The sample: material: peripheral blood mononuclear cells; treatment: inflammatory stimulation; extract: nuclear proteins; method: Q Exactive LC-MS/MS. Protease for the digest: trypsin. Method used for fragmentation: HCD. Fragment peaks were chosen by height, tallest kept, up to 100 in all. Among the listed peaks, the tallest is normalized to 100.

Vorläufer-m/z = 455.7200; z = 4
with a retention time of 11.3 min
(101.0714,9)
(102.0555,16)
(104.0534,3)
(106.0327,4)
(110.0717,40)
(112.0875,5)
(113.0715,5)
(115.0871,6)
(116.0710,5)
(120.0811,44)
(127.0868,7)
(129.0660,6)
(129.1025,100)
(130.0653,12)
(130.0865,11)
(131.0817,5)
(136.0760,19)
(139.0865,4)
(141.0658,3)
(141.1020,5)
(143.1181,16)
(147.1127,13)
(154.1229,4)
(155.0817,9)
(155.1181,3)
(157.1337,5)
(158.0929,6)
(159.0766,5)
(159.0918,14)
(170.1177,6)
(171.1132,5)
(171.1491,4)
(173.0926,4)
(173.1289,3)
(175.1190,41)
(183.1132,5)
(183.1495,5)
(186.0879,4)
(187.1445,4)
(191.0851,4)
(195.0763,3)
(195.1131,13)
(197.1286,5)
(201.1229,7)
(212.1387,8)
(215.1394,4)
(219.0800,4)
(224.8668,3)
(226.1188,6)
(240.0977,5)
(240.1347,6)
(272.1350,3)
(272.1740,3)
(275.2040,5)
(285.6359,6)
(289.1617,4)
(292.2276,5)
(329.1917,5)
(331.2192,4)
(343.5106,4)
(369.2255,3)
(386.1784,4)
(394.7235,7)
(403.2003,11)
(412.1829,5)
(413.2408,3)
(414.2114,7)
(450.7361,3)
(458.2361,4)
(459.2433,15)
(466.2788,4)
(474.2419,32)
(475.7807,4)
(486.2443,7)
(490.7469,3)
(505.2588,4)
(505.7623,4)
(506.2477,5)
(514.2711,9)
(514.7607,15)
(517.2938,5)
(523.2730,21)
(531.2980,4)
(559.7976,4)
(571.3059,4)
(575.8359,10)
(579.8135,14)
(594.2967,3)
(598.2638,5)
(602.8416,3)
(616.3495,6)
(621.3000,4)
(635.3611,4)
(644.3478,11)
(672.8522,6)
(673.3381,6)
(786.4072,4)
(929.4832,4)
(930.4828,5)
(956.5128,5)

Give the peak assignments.
y1 at 175.12, y8²⁺ at 523.27, imm E at 102.06, y7²⁺ at 459.24, y8-NH3²⁺ at 514.76, imm W at 159.09, y9²⁺ at 579.81, y4-NH3 at 514.27, imm Q at 101.07, b2-CH4SO at 155.08, y6²⁺ at 394.72, y1-NH3 at 158.09, y10²⁺ at 672.85, b4-CH4SO at 412.18, imm R-NH3 at 112.09, b5-CH4SO at 598.26, y2 at 331.22, a2 at 191.09, b2 at 219.08, y9-NH3²⁺ at 571.31, y4 at 531.30, imm M at 104.05

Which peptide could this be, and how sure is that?
* M(+15.99)AEQWLQEKEAERR 90%

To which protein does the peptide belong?
Transcription elongation factor SPT6 (SUPT6H, Q7KZ85), residues 1677 to 1690.

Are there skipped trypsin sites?
2 missed, following K9 and R13.

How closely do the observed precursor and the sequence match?
Compared with the calculated m/z (455.7243), the error amounts to -9.5 ppm.

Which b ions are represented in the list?
b2.